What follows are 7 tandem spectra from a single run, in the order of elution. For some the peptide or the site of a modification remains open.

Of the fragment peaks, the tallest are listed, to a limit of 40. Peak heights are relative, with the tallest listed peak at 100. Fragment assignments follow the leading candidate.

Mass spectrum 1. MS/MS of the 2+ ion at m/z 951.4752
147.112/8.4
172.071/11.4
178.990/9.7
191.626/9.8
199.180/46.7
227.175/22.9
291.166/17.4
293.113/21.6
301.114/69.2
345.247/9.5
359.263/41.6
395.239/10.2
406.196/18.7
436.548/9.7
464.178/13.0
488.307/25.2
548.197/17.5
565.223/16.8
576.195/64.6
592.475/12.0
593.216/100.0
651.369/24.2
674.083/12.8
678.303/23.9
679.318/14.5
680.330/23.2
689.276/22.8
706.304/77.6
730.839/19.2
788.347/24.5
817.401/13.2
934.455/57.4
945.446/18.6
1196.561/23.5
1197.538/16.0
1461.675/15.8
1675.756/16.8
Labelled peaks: 199.18 is a2, 788.35 is y17²⁺, 1196.56 is y14, 680.33 is y8, 227.18 is b2, 730.84 is y16²⁺, 945.45 is y11, 291.17 is y3, 817.40 is y9, 172.07 is internal GGG, 147.11 is y1
Possible peptides:
* IIVDTYGGHGAHGGGAFSGK isolated at M+1 | 90%
Modified residues: none
Chemical formula: C84H125N25O26
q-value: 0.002
Precursor neutral mass: 1900.936 Da (M+1 peak)
Order taken from the database: T5-Y6, G7-H9, G10-A11, G13-F17, S18-G19

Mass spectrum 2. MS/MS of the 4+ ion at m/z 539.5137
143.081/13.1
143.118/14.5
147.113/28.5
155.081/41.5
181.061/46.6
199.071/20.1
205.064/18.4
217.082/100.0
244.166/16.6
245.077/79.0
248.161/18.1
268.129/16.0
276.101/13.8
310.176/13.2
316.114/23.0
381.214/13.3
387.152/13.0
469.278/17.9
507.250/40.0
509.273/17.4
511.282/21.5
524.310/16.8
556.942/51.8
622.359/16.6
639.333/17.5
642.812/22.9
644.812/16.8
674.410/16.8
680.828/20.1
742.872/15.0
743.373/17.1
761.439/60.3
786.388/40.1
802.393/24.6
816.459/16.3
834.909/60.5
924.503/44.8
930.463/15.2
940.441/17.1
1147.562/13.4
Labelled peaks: 217.08 is a2, 245.08 is b2, 834.91 is y14²⁺, 556.94 is y14³⁺, 786.39 is y13²⁺, 147.11 is y1, 316.11 is b3, 642.81 is y10²⁺, 509.27 is y4, 743.37 is y12²⁺ iso1, 622.36 is y5, 742.87 is y12²⁺, 1147.56 is y9, 381.21 is y3, 310.18 is y2, 143.08 is internal AA, 387.15 is b4
Possible peptides:
* DEAAVPSTVHC[Carbamidomethyl]DHLIQAYK isolated at M+1 | 99%
Modified residues: carbamidomethylation on C11
Chemical formula: C93H144N26O31S
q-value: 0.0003
Precursor neutral mass: 2154.026 Da (M+1 peak)
Order taken from the database: D1-E2, T8-V9, C11-L14

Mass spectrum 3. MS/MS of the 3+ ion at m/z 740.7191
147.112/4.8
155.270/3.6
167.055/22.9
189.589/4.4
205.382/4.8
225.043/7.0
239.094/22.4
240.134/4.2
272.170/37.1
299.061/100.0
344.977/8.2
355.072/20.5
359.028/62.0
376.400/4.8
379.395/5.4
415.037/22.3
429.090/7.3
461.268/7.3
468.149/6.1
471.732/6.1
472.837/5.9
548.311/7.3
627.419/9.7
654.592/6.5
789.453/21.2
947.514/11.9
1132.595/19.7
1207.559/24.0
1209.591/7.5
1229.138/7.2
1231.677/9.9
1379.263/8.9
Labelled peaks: 789.45 is y9, 1132.60 is y14, 947.51 is y11, 1231.68 is y15, 461.27 is y5, 147.11 is y1
Possible peptides:
* QM[Oxidation]DGKVDVVVGGAGTGGTLSGVAK isolated at M+1 | 90%
Modified residues: oxidation on M2
Chemical formula: C92H159N27O34S
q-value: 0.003
Precursor neutral mass: 2219.135 Da (M+1 peak)
Order taken from the database: Q1-V9, G11-A13, G14-T15, G16-L19, S20-A23

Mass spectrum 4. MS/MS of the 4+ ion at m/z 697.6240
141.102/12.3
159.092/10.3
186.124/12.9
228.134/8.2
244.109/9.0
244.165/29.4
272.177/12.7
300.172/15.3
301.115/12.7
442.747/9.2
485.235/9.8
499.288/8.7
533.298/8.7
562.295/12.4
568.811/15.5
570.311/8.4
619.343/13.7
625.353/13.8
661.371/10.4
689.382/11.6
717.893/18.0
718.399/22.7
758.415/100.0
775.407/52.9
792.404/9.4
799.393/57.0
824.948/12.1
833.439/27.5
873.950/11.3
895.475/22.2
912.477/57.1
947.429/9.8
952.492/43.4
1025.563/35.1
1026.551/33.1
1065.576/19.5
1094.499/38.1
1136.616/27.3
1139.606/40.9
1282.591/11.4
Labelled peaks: 758.42 is y8, 912.48 is b8, 799.39 is b7, 775.41 is y17²⁺, 952.49 is y10, 1139.61 is b10, 1025.56 is b9, 1136.62 is y12, 718.40 is y16²⁺ iso1, 895.48 is y9, 1065.58 is y11, 717.89 is y16²⁺, 568.81 is y12²⁺, 625.35 is y13²⁺, 301.12 is internal N[Deamidated]GGA, 562.30 is y6, 824.95 is y18²⁺, 689.38 is y15²⁺, 533.30 is y11²⁺, 570.31 is b10²⁺, 228.13 is internal LN
Possible peptides:
* IGEIRDDILNVN[Deamidated]GGAIALGHPVGATGTR | 98%
Modified residues: deamidation on N12
Chemical formula: C119H199N37O40
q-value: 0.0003
Precursor neutral mass: 2786.467 Da
Order taken from the database: I1-D7, G14-A15, P21-V22, G23-R28

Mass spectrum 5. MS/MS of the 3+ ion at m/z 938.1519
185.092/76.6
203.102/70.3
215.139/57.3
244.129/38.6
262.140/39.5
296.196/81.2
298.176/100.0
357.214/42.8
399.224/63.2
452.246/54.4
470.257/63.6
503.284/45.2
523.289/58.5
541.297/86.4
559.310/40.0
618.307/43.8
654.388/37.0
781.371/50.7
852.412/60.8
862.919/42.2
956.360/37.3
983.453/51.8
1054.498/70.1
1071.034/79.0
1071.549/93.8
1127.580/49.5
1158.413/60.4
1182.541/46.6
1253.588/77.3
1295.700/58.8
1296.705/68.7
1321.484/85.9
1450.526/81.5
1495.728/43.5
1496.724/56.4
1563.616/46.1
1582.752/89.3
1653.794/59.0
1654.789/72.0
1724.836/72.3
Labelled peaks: 298.18 is b3-H2O, 1582.75 is y14, 541.30 is b6-H2O, 1071.03 is y20²⁺, 1253.59 is y11, 185.09 is b2-H2O, 1724.84 is y16, 1654.79 is y15 iso1, 203.10 is b2, 1054.50 is y9, 470.26 is b5-H2O, 399.22 is b4-H2O, 852.41 is y7, 1653.79 is y15, 215.14 is internal TL, 1496.72 is y13 iso1, 983.45 is y8, 781.37 is y6, 1127.58 is y21²⁺, 1182.54 is y10, 503.28 is y4, 618.31 is y5, 1495.73 is y13, 357.21 is y3-H2O, 862.92 is y16²⁺, 559.31 is b6, 262.14 is y2, 244.13 is y2-H2O, 654.39 is b7-H2O
Possible peptides:
* TTLTAAITTTLAASGK[Carbamidomethyl]AQAMAYDQIDK | 75%
Precursor neutral mass: 2811.434 Da

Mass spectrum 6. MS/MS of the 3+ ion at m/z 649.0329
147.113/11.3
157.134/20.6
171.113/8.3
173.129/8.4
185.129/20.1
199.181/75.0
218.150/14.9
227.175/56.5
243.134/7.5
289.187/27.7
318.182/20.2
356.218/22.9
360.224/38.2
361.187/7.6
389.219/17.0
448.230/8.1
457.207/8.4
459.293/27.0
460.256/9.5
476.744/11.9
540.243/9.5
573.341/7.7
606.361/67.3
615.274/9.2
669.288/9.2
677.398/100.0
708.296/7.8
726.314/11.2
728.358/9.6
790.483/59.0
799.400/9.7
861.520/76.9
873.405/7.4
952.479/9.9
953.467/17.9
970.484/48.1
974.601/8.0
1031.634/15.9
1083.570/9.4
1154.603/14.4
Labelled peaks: 677.40 is y7, 861.52 is y9, 199.18 is a2, 606.36 is y6, 790.48 is y8, 227.18 is b2, 970.48 is b10, 360.22 is y4, 289.19 is y3, 459.29 is y5, 356.22 is b3, 157.13 is internal IA-CO, 318.18 is internal AFV, 185.13 is internal IA, 389.22 is internal AFVA, 1031.63 is y11, 218.15 is y2, 1154.60 is b12, 147.11 is y1, 952.48 is b10-H2O, 1083.57 is b11, 457.21 is internal PTSGN, 171.11 is internal GI, 974.60 is y10, 243.13 is internal IE
Possible peptides:
* IIEPTSGNTGIALAFVAAAK isolated at M+1 | 90%
* ILEPTSGNTGIALAFVAAAK isolated at M+1 | 5%
Modified residues: none
Chemical formula: C88H146N22O27
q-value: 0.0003
Precursor neutral mass: 1944.077 Da (M+1 peak)
Order taken from the database: P4-T9

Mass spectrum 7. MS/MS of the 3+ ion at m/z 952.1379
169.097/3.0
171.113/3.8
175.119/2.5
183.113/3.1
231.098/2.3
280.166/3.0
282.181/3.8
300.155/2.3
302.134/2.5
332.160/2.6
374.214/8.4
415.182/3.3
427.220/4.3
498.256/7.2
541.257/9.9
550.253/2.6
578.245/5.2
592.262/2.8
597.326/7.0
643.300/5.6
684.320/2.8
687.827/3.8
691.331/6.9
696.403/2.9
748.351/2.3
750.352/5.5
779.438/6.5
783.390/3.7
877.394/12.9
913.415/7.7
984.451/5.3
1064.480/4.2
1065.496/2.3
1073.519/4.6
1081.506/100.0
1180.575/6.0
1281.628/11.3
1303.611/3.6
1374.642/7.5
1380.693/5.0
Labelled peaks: 1081.51 is y9, 877.39 is b8, 1281.63 is y11, 541.26 is y9²⁺, 374.21 is y3, 913.42 is y7, 1374.64 is b13, 498.26 is internal PVTEA, 597.33 is internal PVTEAV, 691.33 is b6, 1180.58 is y10, 750.35 is y6, 984.45 is y8, 578.25 is b5, 1380.69 is y12, 1073.52 is b10, 427.22 is internal EPVT, 1064.48 is y9-NH3, 171.11 is b2, 1303.61 is b12, 415.18 is b4, 169.10 is internal PA, 332.16 is internal PAY, 550.25 is a5, 302.13 is internal TEA, 175.12 is y1, 231.10 is internal TE, 748.35 is b7, 300.16 is b3
Possible peptides:
* VAEDYLGEPVTEAVVTVPAYFNDAQR isolated at M+1 | 99%
Modified residues: none
Chemical formula: C128H193N31O43
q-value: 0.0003
Precursor neutral mass: 2853.392 Da (M+1 peak)
Order taken from the database: V1-A2, P9-V10, T11-E12, F21-D23, A24-Q25

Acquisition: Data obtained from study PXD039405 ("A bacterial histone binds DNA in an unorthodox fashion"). Conditions of this sample: organism: Bdellovibrio bacteriovorus; material: cells; extract: whole cell extract; method: Q Exactive, HCD, 120 min gradient. The peptides result from digestion with trypsin. Fragmentation technique: HCD.